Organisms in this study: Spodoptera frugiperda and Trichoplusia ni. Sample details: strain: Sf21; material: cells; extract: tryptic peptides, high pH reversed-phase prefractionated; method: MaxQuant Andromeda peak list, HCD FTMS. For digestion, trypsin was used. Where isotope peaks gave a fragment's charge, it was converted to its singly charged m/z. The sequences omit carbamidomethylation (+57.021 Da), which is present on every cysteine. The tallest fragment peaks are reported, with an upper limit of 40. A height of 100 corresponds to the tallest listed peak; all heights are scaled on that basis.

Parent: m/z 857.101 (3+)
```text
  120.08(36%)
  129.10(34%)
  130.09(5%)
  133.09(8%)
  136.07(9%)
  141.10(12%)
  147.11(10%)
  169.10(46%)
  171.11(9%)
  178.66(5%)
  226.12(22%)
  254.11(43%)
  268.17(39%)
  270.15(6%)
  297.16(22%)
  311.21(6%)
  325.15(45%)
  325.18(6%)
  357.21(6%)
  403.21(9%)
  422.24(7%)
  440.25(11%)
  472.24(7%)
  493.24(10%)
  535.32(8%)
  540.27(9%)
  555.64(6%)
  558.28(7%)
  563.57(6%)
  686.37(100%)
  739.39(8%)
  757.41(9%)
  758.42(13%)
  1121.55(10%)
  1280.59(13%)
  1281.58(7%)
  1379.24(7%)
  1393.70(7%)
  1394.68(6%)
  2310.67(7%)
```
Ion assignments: 147.11 is y1 +K | 686.37 is y6 | 757.41 is y7 +A | 1280.59 is y11 | 254.11 is b3 +(-17.03)-QAA | 325.15 is b4 +A | 493.24 is b6 +PA | 129.10 is y1-H2O | 130.09 is y1-NH3 | 226.12 is a3 | 297.16 is a4 | 141.10 is AP-CO internal | 169.10 is AP internal | 171.11 is AV internal | 268.17 is PAV internal | 403.21 is PPAH internal | 440.25 is PAVAT internal | 540.27 is PPAHH internal | 120.08 is Imm-F
First choice: (-17.03)-QAAAPAVATIADILCDTFAPPAHHK, 0.90
Modifications: cyclisation to pyroglutamate on the N-terminus
Formula: C115H177N31O34S
Calculated monoisotopic mass: 2568.2795 Da
Bond coverage: 7 of 24
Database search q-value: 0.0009
Measured neutral mass: 2568.281 Da
Stretches of unproven order: Q1-A3, P5-A6, V7-L14, C15-F18, P20-H24